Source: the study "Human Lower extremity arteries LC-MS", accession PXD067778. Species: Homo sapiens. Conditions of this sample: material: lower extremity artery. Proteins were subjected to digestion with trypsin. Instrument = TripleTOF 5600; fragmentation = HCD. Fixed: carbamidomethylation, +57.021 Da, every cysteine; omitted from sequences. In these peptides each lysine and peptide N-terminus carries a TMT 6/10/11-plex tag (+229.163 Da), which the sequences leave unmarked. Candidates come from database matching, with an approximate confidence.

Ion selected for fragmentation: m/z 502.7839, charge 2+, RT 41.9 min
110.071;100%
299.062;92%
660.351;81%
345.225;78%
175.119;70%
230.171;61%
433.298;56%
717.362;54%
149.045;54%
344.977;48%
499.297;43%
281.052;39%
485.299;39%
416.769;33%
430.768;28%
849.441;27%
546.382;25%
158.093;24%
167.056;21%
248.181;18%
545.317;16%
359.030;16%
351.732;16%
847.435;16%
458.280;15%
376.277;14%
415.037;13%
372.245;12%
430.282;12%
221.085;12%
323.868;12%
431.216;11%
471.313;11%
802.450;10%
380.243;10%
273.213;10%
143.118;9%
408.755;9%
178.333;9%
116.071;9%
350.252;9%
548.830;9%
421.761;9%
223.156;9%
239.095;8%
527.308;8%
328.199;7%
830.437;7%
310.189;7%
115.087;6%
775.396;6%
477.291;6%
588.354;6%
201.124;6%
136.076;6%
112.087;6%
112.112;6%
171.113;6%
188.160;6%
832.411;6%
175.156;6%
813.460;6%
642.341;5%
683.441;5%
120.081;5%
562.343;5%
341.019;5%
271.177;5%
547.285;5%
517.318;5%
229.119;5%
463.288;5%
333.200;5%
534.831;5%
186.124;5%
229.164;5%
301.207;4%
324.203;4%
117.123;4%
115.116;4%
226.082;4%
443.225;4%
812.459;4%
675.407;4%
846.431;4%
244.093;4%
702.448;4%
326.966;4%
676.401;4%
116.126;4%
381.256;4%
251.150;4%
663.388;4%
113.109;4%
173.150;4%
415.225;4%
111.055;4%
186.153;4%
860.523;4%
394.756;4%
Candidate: DLSDGLR [probable]
Chemical formula: C39[13C]4H74N11[15N]O15 | Mass error: +3.1 ppm | Explained intensity: 31% | Cleavages seen: 5 of 6 | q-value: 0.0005
Ions assigned:
m/z 175.12: y1
m/z 345.23: y3
m/z 547.29: y5
m/z 458.28: b2
m/z 545.32: b3
m/z 660.35: b4
m/z 717.36: b5
m/z 830.44: b6
m/z 158.09: y1-NH3
m/z 271.18: y2-NH3
m/z 328.20: y3-NH3
m/z 443.23: y4-NH3
m/z 527.31: b3-H2O
m/z 642.34: b4-H2O
m/z 430.28: a2
m/z 517.32: a3
m/z 802.45: a6
m/z 112.09: imm R-NH3
m/z 230.17: whole tag